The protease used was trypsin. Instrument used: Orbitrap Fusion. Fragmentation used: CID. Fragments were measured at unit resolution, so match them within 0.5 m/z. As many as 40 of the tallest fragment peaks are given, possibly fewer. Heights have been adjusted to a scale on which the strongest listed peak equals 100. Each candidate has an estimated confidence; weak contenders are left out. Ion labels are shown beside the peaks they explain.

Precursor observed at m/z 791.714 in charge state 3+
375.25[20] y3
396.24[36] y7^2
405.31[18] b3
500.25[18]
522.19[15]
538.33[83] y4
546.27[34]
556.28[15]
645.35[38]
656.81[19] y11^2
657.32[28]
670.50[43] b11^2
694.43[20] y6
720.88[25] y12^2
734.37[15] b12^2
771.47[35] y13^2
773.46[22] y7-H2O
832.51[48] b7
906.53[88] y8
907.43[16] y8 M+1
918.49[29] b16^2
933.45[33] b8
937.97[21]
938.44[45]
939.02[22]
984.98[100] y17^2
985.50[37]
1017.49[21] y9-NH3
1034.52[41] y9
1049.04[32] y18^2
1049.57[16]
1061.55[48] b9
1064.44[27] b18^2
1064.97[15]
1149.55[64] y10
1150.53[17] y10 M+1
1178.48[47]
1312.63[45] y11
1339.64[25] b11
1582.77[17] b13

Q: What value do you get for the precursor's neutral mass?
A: In daltons, 2372.120, from (m/z − 1.00728) × 3.

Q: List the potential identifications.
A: LYKPSGWTQYDQDPGVYEVK
Estimated confidence: 99%
Close rivals: none close

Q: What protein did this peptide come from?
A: PsbP C-terminal domain-containing protein (AB1Y20_004112, A0AB34J6J1), residues 86 to 105.

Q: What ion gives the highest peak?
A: The annotation at m/z 984.98 is y17^2, which stands for the last 17 residues (PSGWTQYDQDPGVYEVK), charge 2+.